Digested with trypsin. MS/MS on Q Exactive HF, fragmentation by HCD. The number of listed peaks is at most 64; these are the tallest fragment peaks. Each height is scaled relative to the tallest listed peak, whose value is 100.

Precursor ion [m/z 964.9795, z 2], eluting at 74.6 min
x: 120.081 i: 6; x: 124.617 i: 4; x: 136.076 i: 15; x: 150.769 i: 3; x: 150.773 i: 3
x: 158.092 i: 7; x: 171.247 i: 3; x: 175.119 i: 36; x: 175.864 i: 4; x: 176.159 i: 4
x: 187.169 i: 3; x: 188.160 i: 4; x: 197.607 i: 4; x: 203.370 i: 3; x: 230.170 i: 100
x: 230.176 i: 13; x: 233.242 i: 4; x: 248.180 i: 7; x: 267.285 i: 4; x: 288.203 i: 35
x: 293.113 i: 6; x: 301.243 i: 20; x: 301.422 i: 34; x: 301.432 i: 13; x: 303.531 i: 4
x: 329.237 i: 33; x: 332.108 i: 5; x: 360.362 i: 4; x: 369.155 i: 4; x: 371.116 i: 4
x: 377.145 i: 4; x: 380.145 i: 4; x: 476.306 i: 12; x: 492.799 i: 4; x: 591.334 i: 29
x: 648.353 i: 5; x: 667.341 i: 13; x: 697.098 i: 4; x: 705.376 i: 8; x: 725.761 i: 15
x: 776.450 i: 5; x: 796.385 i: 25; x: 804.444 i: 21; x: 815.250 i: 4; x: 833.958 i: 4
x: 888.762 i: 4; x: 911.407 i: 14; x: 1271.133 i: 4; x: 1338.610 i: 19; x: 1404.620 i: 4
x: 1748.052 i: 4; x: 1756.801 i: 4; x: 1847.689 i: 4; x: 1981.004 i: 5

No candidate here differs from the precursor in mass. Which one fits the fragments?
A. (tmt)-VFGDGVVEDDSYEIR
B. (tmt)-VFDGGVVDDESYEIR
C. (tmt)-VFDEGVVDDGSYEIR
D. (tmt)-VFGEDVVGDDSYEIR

Best fit: B
b and y ions matched to peaks: 8 for A, 12 for B, 7 for C and 5 for D.

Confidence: firm
Explained peaks: 175.12 y1 | 288.20 y2 | 667.34 y5 | 796.39 y6 | 911.41 y7 | 1338.61 y12 | 329.24 b1 | 476.31 b2 | 591.33 b3 | 648.35 b4 | 705.38 b5 | 804.44 b6 | 158.09 y1-NH3 | 301.24 a1 | 776.45 a6 | 293.11 int(YE) | 332.11 int(DES) | 377.15 int(FDGG) | 380.15 int(ESY) | 120.08 imm(F) | 136.08 imm(Y) | 230.17 tag ion